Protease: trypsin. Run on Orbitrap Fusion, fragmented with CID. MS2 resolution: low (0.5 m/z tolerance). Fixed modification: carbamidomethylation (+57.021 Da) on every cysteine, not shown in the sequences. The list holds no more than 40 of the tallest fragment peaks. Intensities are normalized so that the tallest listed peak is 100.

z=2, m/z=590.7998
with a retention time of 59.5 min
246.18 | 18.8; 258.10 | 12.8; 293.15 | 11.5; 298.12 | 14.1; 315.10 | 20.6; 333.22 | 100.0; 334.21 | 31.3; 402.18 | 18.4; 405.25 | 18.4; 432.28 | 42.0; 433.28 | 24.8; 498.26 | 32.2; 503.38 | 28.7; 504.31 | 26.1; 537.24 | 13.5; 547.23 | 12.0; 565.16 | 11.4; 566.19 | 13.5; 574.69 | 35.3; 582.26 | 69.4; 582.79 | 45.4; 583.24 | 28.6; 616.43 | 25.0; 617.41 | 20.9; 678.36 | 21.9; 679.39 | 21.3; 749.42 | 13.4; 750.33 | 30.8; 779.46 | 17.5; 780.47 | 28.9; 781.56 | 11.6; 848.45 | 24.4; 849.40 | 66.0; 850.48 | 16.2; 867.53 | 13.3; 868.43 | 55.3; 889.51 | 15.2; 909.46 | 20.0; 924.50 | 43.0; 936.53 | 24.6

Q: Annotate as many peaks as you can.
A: 246.18 = y2; 333.22 = y3; 432.28 = y4; 503.38 = y5; 616.43 = y6; 779.46 = y7; 498.26 = y10^2+; 258.10 = b3; 315.10 = b4; 402.18 = b5; 565.16 = b6; 678.36 = b7; 749.42 = b8; 848.45 = b9; 547.23 = b6-H2O; 537.24 = a6; 582.26 = precursor-H2O^2+

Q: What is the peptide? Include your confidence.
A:
#1 DAAGSYLAVSAR	almost certain, 99%

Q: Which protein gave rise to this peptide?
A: Photosynthesis system II assembly factor Ycf48/Hcf136-like domain-containing protein (AB1Y20_020750, A0AB34K0B2), residues 237 to 248.

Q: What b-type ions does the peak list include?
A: b3, b4, b5, b6, b7, b8 and b9.

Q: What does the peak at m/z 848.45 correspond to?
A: m/z 848.45 represents b9, namely the first 9 residues (DAAGSYLAV), charge 1+.